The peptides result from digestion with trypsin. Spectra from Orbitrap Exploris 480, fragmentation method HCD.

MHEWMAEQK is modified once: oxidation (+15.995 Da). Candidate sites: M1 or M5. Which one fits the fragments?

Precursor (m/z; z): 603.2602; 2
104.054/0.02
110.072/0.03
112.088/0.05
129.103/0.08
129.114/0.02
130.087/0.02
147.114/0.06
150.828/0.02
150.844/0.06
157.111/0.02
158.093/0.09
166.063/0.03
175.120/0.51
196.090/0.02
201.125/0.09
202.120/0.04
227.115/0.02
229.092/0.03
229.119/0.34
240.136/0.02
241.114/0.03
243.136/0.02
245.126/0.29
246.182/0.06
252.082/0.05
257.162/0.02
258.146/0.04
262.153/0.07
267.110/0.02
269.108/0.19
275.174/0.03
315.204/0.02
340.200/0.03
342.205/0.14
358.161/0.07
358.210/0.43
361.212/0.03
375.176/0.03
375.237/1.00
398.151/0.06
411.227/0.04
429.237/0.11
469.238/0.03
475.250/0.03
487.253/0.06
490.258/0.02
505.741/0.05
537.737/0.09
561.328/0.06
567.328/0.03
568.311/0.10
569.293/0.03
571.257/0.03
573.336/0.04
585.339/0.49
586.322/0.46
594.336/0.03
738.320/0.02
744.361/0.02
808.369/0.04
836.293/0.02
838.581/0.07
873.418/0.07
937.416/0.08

With the modification on M5 there is a fit to b(2) at 269.108, y(8)^2+ at 537.737 and y(7) at 937.416; with it on M1 there is not. With the modification at M5, the peptide reads MHEWM(ox)AEQK.

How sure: 99%
Peaks accounted for: immonium M at 104.054 | immonium H at 110.072 | y(1)-H2O at 129.103 | y(1)-NH3 at 130.087 | y(1) at 147.114 | a(2) at 241.114 | y(2)-H2O at 257.162 | y(2)-NH3 at 258.146 | b(2) at 269.108 | y(2) at 275.174 | b(3) at 398.151 | y(4) at 475.250 | y(8)-CH4SO^2+ at 505.741 | y(8)^2+ at 537.737 | p-CH4SO^2+ at 571.257 | y(6) at 808.369 | y(7)-CH4SO at 873.418 | y(7) at 937.416